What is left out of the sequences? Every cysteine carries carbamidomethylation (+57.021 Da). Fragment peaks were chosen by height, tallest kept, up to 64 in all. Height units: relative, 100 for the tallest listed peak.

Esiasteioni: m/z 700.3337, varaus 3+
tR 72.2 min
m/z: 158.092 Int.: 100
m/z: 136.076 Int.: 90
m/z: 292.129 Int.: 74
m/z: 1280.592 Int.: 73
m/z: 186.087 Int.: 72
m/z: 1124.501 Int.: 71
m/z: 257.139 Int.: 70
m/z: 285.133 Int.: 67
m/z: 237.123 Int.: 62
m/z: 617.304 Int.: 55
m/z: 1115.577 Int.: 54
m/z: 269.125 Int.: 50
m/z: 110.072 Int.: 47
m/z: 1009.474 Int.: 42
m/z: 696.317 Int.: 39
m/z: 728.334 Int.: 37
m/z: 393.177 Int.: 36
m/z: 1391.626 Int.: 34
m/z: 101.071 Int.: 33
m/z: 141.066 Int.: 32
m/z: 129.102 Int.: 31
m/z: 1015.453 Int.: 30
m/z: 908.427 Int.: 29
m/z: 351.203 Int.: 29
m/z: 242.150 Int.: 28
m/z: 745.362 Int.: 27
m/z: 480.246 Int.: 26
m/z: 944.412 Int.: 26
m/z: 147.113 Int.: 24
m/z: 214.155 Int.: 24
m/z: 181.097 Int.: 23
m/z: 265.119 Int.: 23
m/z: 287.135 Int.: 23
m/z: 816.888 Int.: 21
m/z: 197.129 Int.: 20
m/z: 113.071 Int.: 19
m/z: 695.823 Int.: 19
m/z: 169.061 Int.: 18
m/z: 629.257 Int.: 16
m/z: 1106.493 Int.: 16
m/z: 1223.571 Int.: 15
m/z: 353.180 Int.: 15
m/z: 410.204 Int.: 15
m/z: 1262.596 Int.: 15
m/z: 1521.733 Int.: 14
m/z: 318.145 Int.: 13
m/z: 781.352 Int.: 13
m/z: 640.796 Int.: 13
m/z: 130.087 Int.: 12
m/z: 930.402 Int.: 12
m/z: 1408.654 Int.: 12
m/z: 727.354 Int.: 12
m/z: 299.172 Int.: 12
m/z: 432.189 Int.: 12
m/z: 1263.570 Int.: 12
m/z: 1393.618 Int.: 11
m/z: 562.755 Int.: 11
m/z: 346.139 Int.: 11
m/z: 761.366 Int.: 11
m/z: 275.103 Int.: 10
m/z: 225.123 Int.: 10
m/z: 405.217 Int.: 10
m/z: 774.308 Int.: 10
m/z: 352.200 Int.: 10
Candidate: NATYQIQGVDTYQHEGFK
Reliability: confident
Other candidates: nothing close
Molecular formula: C93H135N25O31
Calculated mass: 2097.9756 Da
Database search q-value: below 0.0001
Precursor neutral mass: 2097.979 Da
Order taken from the database: N1-A2, Y4-Q5, G16-F17
Fragment assignments: {"a2": 158.092, "Imm-Y": 136.076, "internal YQ": 292.129, "y11": 1280.592, "b2": 186.087, "y9": 1124.501, "internal TY-CO": 237.123, "y5": 617.304, "b3-H2O": 269.125, "Imm-H": 110.072, "y8": 1009.474, "y12-NH3++": 696.317, "y6-NH3": 728.334, "internal TYQ": 393.177, "y12-NH3": 1391.626, "Imm-Q": 101.071, "y1-H2O": 129.102, "y7": 908.427, "y3": 351.203, "internal QI": 242.150, "y6": 745.362, "y4": 480.246, "y1": 147.113, "internal QI-CO": 214.155, "internal TY": 265.119, "b3": 287.135, "y14-NH3++": 816.888, "y12-H2O++": 695.823, "b2-NH3": 169.061, "y9-H2O": 1106.493, "y10": 1223.571, "y13": 1521.733, "y11++": 640.796, "y1-NH3": 130.087, "y12": 1408.654, "y6-H2O": 727.354, "internal IQG": 299.172, "b4-H2O": 432.189, "y11-NH3": 1263.570, "y9++": 562.755, "y13++": 761.366}

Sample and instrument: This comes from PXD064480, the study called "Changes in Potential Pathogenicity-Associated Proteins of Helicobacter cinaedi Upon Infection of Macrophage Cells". This sample is of Helicobacter cinaedi CCUG 18818 = ATCC BAA-847 origin. Conditions of this sample: strain: ATCC BAA-847. The protease used was trypsin. MS used: Q Exactive HF.